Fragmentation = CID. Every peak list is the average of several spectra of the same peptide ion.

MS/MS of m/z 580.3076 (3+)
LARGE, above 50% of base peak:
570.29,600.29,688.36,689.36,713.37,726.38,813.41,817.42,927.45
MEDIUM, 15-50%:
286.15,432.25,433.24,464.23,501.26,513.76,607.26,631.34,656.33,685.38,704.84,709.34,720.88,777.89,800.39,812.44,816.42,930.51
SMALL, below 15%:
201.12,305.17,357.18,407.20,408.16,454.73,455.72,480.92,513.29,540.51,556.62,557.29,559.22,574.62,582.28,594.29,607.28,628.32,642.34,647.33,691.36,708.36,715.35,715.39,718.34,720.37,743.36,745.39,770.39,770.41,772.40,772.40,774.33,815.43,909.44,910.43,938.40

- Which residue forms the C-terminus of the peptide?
  That is lysine (K).

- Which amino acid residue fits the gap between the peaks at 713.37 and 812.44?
  Gap of 99.07 observed, consistent with residue mass 99.07 for valine (V).

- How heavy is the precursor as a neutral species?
  A neutral mass of 1737.901 Da follows from (m/z − 1.00728) × 3.

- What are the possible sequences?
  AIDKGDIVNSGVHQASK (0.99)

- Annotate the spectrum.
  305.17: y3, 407.20: y8^2+, 433.24: y4, 455.72: y9-NH3^2+, 464.23: y9^2+, 513.76: y10^2+, 556.62: y16^3+, 570.29: y5, 574.62: parent-NH3^3+, 582.28: b6-H2O, 600.29: b6, 647.33: y13-H2O^2+, 656.33: y13^2+, 685.38: a7, 708.36: y7-H2O, 709.34: y7-NH3, 713.37: b7, 720.37: y14^2+, 726.38: y7, 777.89: y15^2+, 812.44: b8, 813.41: y8, 909.44: b9-NH3, 910.43: y9-NH3, 927.45: y9